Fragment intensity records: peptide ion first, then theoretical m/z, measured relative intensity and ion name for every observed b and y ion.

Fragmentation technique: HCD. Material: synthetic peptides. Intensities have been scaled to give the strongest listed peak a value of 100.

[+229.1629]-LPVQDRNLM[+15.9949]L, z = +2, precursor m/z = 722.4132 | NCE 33
279.137|5 y2
343.254|100 b1
440.307|1 b2
469.785|7 b6(2+)
526.806|5 b7(2+)
539.375|5 b3
551.290|4 y9(2+)
583.348|7 b8(2+)
656.866|12 b9(2+)
662.365|11 y5
667.434|4 b4
777.392|1 y6
782.461|15 b5
905.451|2 y7
1004.519|2 y8
1101.572|45 y9

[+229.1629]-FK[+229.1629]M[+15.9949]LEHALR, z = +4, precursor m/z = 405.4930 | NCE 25
175.119|18 y1
248.653|64 y4(2+)
288.203|25 y2
313.174|3 y5(2+)
359.240|100 y3
367.752|61 b2(2+)
369.716|3 y6(2+)
377.239|2 b1
414.911|6 y8(3+)
420.911|26 b6(3+)
441.270|55 b3(2+)
444.590|6 b7(3+)
482.284|4 b8(3+)
496.299|78 y4
497.812|45 b4(2+)
562.333|65 b5(2+)
621.863|2 y8(2+)
625.342|14 y5
630.862|3 b6(2+)
738.426|4 y6

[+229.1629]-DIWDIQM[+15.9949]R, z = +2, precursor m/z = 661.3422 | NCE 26
175.119|11 y1
345.197|22 b1
450.213|2 y3
458.281|12 b2
563.297|53 y4
644.361|7 b3
678.324|3 y5
759.387|100 b4
864.403|8 y6
872.472|16 b5
977.487|10 y7
1000.530|15 b6
1147.566|4 b7

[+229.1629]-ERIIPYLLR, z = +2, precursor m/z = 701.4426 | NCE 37
175.119|100 y1
288.203|6 y2
359.213|19 b1
371.245|4 b4(2+)
419.771|12 b5(2+)
501.303|20 b6(2+)
515.314|15 b2
522.340|24 y8(2+)
557.845|28 b7(2+)
614.387|16 b8(2+)
628.398|8 b3
661.403|23 y5
741.482|13 b4
774.487|15 y6
887.571|30 y7
1001.598|18 b6
1114.682|23 b7
1227.766|47 b8